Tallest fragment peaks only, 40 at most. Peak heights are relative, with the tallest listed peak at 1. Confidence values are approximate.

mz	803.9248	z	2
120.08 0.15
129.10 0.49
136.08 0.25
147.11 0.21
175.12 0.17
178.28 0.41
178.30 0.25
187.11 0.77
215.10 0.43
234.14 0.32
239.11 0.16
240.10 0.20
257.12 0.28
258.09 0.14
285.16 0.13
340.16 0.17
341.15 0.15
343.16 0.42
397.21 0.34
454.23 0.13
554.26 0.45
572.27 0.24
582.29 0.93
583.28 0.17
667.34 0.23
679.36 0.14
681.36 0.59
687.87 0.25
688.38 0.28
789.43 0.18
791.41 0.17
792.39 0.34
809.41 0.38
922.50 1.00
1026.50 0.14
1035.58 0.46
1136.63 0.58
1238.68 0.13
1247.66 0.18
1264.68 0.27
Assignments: 147.11 [y1 +K], 234.14 [y2 +S], 397.21 [y3 +Y], 582.29 [y5 +GQ], 681.36 [y6 +V], 809.41 [y7 +Q], 922.50 [y8 +L], 1035.58 [y9 +I], 1136.63 [y10 +T], 1264.68 [y11 +Q], 215.10 [b2 +DV], 343.16 [b3 +Q], 572.27 [b5 +QT], 129.10 [y1-18], 791.41 [y7-18], 792.39 [y7-17], 1247.66 [y11-17], 687.87 [y12-18^2+], 554.26 [b5-18], 667.34 [b6-18], 187.11 [a2], 257.12 [internal-QQ], 285.16 [internal-QVG], 136.08 [Imm-Y], 688.38 [y12-18^2+ isotope]
Proposed sequence: DVQQTILQVGQYSK
Certainty: very strong
Formula: C70H115N19O24
Calculated mass: 1605.8362 Da
Explained intensity: 79%
Backbone bonds with an ion: 11 of 13
Organism: Mus musculus
Neutral mass: 1605.835 Da

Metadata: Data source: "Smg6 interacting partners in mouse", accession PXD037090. Sample from Mus musculus. Proteins were proteolysed with trypsin. Recorded with HCD fragmentation (instrument: LTQ Orbitrap Elite).